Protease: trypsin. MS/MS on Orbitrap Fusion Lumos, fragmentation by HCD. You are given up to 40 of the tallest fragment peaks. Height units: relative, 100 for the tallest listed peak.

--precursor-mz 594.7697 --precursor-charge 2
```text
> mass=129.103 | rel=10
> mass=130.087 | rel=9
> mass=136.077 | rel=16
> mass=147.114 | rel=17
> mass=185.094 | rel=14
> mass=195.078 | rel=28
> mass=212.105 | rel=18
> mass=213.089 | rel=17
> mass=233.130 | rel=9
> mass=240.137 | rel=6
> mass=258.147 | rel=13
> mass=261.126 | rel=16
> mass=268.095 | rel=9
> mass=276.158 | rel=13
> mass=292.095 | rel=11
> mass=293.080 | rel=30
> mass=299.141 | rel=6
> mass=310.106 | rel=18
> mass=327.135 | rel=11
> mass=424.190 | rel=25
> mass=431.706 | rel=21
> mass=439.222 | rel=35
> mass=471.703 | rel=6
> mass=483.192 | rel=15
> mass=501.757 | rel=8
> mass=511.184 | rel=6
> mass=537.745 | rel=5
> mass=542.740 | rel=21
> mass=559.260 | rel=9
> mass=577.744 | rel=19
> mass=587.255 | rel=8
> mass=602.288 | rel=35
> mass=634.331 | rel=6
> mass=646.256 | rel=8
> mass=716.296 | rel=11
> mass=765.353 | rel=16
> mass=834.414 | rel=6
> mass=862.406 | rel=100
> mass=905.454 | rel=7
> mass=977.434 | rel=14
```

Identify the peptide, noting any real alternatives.
NPDPYYYEK
Match confidence: confident, 99%
Next best: none close

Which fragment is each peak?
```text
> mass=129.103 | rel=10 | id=y1-H2O
> mass=130.087 | rel=9 | id=y1-NH3
> mass=136.077 | rel=16 | id=imm(Y)
> mass=147.114 | rel=17 | id=y1
> mass=185.094 | rel=14 | id=internal PD-CO
> mass=195.078 | rel=28 | id=b2-NH3
> mass=212.105 | rel=18 | id=b2
> mass=213.089 | rel=17 | id=internal PD
> mass=233.130 | rel=9 | id=internal PY-CO
> mass=240.137 | rel=6 | id=?
> mass=258.147 | rel=13 | id=y2-H2O
> mass=261.126 | rel=16 | id=internal PY
> mass=268.095 | rel=9 | id=?
> mass=276.158 | rel=13 | id=y2
> mass=292.095 | rel=11 | id=?
> mass=293.080 | rel=30 | id=?
> mass=299.141 | rel=6 | id=a3
> mass=310.106 | rel=18 | id=b3-NH3
> mass=327.135 | rel=11 | id=b3
> mass=424.190 | rel=25 | id=b4
> mass=431.706 | rel=21 | id=y6++
> mass=439.222 | rel=35 | id=y3
> mass=471.703 | rel=6 | id=?
> mass=483.192 | rel=15 | id=?
> mass=501.757 | rel=8 | id=?
> mass=511.184 | rel=6 | id=?
> mass=537.745 | rel=5 | id=y8++
> mass=542.740 | rel=21 | id=?
> mass=559.260 | rel=9 | id=a5
> mass=577.744 | rel=19 | id=?
> mass=587.255 | rel=8 | id=b5
> mass=602.288 | rel=35 | id=y4
> mass=634.331 | rel=6 | id=?
> mass=646.256 | rel=8 | id=?
> mass=716.296 | rel=11 | id=internal PYYYE
> mass=765.353 | rel=16 | id=y5
> mass=834.414 | rel=6 | id=?
> mass=862.406 | rel=100 | id=y6
> mass=905.454 | rel=7 | id=?
> mass=977.434 | rel=14 | id=y7
```

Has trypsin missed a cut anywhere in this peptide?
No site was missed.

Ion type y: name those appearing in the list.
y1, y2, y3, y4, y5, y6, y7 and y8.

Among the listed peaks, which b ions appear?
b2, b3, b4 and b5.